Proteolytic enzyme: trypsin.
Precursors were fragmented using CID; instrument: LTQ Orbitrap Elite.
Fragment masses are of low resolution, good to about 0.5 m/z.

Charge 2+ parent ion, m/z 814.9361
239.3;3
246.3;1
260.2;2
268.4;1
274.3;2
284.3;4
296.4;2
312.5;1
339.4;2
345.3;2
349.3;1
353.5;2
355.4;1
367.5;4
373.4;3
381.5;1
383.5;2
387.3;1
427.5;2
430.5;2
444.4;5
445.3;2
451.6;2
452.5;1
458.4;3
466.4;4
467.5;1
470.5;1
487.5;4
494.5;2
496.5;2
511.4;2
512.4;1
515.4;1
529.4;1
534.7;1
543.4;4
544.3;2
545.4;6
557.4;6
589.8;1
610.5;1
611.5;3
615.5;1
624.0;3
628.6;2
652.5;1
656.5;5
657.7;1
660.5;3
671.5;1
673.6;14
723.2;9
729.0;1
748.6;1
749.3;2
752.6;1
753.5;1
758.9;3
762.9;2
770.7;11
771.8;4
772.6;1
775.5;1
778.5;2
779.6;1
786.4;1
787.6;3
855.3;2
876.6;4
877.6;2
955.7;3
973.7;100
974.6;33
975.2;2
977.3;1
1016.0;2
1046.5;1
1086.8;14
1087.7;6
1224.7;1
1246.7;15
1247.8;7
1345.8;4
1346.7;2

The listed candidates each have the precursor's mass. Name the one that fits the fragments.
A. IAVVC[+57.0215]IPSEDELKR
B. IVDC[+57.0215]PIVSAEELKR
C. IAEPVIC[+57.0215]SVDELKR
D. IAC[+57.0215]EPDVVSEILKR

A
Matched b and y ions: 16 for A, 3 for B, 3 for C and 3 for D.

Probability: 99%
Identified fragments: 545.4 (y_4), 660.5 (y_5), 876.6 (y_7), 973.7 (y_8), 487.5 (y_8²⁺), 1086.8 (y_9), 1246.7 (y_10), 624.0 (y_10²⁺), 1345.8 (y_11), 673.6 (y_11²⁺), 723.2 (y_12²⁺), 284.3 (b_3), 543.4 (b_5), 656.5 (b_6), 955.7 (y_8-H2O), 628.6 (a_6), 544.3 (b_5+i), 657.7 (b_6+i), 877.6 (y_7+i), 974.6 (y_8+i), 1087.7 (y_9+i), 1247.8 (y_10+i), 1346.7 (y_11+i)